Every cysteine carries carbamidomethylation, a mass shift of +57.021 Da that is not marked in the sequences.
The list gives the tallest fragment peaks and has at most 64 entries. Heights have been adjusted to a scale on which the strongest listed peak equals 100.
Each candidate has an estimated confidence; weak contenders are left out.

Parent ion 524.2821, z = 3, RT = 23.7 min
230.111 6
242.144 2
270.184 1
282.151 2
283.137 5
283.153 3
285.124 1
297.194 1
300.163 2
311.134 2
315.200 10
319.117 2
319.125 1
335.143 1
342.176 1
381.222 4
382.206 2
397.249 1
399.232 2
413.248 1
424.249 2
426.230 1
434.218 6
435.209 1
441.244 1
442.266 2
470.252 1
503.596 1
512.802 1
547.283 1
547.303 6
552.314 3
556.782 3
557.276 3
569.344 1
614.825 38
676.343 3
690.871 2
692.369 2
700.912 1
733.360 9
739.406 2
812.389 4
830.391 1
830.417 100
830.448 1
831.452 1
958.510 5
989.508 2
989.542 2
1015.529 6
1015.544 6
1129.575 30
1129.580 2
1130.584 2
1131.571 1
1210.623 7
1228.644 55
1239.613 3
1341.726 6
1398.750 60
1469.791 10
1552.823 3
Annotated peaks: 230.111 -> b3; 399.232 -> internal VNGK; 424.249 -> b5-H2O; 434.218 -> y3; 442.266 -> b5; 547.303 -> y4; 556.782 -> y10-NH3++; 614.825 -> y11++; 676.343 -> y5; 690.871 -> y13-H2O++; 733.360 -> y6; 830.417 -> y7; 958.510 -> y8; 1015.529 -> y9; 1129.580 -> y10; 1130.584 -> y10 isotope; 1210.623 -> y11-H2O; 1228.644 -> y11; 1341.726 -> y12; 1398.750 -> y13; 1469.791 -> y14
Ranked matches:
#1 TAGIVNGKPGEIVCR (confident)
Modified residues: only the fixed ones
Chemical formula: C66H115N21O21S
Error: -3.3 ppm
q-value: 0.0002
Species: Caulobacter vibrioides
Neutral mass: 1569.824 Da
Specificity: one end was not made by the enzyme

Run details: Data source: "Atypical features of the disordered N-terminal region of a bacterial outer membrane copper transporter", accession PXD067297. The sample was taken from Caulobacter vibrioides NA1000. Experimental condition: strain: NA1000; medium: PYE. Cleaved with trypsin. What were the spectra measured on? timsTOF Pro.